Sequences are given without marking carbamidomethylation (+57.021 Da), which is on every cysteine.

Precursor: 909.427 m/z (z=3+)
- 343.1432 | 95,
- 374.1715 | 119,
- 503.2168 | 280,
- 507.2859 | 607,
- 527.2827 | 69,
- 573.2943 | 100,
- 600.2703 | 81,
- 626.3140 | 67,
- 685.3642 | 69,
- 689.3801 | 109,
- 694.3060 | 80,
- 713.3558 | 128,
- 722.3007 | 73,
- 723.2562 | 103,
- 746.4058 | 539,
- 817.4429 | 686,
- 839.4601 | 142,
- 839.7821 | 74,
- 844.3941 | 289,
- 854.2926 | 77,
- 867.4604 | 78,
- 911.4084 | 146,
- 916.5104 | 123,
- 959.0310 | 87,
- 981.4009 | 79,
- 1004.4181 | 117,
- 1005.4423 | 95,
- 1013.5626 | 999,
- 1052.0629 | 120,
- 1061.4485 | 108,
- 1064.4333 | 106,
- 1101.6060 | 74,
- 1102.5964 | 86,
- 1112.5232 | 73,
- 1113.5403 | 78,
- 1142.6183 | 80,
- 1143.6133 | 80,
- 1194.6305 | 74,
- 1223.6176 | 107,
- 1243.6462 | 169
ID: MIEEPLMCGYCVTEPVAGSDVAGIK
Probability correct: 99%
Mods: only the fixed ones
Matched intensity: 71%
Backbone bonds with an ion: 14 of 24
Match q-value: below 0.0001
Stretches of unproven order: M1-E3, Y10-V12, S19-K25
Marked peaks:
ion	m/z
y7+	689.3801
y8+	746.4058
y9+	817.4429
y10+	916.5104
y11+	1013.5626
y11++	507.2859
y12+	1142.6183
y13+	1243.6462
y21++	1112.5232
b3+	374.1715
b4+	503.2168
b5+	600.2703
b6+	713.3558
b7+	844.3941
b8+	1004.4181
b9+	1061.4485
a6+	685.3642
int. PLMCGY	722.3007
y12+ M+1	1143.6133

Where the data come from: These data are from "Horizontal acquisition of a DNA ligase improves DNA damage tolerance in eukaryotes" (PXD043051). The sample was obtained from Adineta vaga. Sample details: material: whole animal soluble protein extract. Proteolytic enzyme: trypsin. What were the spectra measured on? timsTOF Pro.